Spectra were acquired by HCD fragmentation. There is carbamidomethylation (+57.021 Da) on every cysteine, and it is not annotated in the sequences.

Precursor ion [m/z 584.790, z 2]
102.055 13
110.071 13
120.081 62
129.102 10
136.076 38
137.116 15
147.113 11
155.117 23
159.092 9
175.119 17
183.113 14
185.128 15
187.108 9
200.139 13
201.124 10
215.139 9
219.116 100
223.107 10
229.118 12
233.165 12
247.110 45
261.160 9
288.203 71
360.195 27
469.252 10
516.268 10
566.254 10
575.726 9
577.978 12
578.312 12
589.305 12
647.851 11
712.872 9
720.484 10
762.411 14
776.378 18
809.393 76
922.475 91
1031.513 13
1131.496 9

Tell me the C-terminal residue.
Arginine [R].

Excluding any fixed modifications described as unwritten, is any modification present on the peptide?
Yes, this peptide has oxidation on M1.

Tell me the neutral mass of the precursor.
The expression (m/z − 1.00728) × 2 evaluates to 1167.565 Da.

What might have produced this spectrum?
M[Oxidation]VLGYWDIR
Estimated confidence: strong
Next best: none in contention

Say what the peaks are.
136.08	imm. Y
159.09	imm. W
175.12	y1
183.11	b2-CH4SO
201.12	internal DI-CO
219.12	a2
229.12	internal DI
247.11	b2
288.20	y2
360.20	b3
589.31	y4
809.39	y6
922.48	y7

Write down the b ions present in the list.
b2 and b3.